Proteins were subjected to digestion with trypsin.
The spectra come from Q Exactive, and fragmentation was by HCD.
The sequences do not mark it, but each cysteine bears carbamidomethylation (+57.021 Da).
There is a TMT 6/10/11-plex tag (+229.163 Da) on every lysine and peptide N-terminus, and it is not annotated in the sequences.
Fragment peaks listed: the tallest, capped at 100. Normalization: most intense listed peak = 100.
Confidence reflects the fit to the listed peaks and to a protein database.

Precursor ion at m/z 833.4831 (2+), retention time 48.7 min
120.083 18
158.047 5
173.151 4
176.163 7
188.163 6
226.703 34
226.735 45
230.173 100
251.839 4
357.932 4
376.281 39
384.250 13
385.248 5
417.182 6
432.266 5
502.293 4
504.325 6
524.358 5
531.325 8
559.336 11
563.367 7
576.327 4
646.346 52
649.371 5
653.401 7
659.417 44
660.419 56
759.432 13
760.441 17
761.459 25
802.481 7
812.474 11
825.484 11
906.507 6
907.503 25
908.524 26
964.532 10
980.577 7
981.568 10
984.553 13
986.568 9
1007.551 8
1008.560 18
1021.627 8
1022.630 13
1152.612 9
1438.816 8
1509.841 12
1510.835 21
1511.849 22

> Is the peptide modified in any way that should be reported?
Modifications to report: none.

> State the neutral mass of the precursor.
1664.952 Da, which is the difference m/z − 1.00728 multiplied by 2.

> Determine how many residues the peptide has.
10 amino acid residues.

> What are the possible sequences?
* PGFDIFTPWK	0.99

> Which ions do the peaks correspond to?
{"y1": 376.281, "y3": 659.417, "b2": 384.250, "b3": 531.325, "b4": 646.346, "b5": 759.432, "b6": 906.507, "b7": 1007.551, "y6-17^2": 502.293, "Imm-F": 120.083, "intact tag": 230.173, "b2 M+1": 385.248}

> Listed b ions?
b2, b3, b4, b5, b6 and b7.

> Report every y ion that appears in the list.
y1 and y3.

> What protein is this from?
Uncharacterized protein At2g34460, chloroplastic (At2g34460, Q8H124), residues 126 to 135.

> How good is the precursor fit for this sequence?
Referenced to the computed m/z of 833.4739, the error is +11.1 ppm.